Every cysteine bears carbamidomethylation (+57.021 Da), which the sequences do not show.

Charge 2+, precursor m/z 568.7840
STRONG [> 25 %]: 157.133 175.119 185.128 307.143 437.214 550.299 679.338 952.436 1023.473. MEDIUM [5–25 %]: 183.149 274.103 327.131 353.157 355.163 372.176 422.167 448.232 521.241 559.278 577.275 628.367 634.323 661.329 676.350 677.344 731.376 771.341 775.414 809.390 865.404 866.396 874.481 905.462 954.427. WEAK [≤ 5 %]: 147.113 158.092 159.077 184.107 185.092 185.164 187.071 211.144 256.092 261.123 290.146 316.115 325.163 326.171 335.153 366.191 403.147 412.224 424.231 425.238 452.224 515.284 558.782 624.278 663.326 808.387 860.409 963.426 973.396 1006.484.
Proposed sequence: LASGEEIFDR
Estimated probability: 0.99
PTMs: none; Molecular formula: C49H77N13O18; Bond coverage: 9 of 9; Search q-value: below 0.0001; From protein: DNA-binding response regulator (AZI85_04460, A0A150WIH3); Residues: 179-188; Precursor neutral mass: 1135.553 Da; Residues the ladder does not order: none
Peaks accounted for: 952.436 y8; 157.133 a2; 1023.473 y9; 679.338 y5; 437.214 y3; 175.119 y1; 185.128 b2; 550.299 y4; 865.404 y7; 661.329 y5-H2O; 372.176 int EEI; 274.103 int SGE; 808.387 y6; 159.077 int AS; 290.146 y2; 403.147 int SGEE; 316.115 int GEE; 158.092 y1-NH3; 256.092 int SGE-H2O; 187.071 int GE

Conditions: Conditions of this sample: organism: Bdellovibrio bacteriovorus; material: cells; extract: whole cell extract; method: Q Exactive, HCD, 120 min gradient. Proteins were cut into peptides with trypsin. Fragmented by HCD.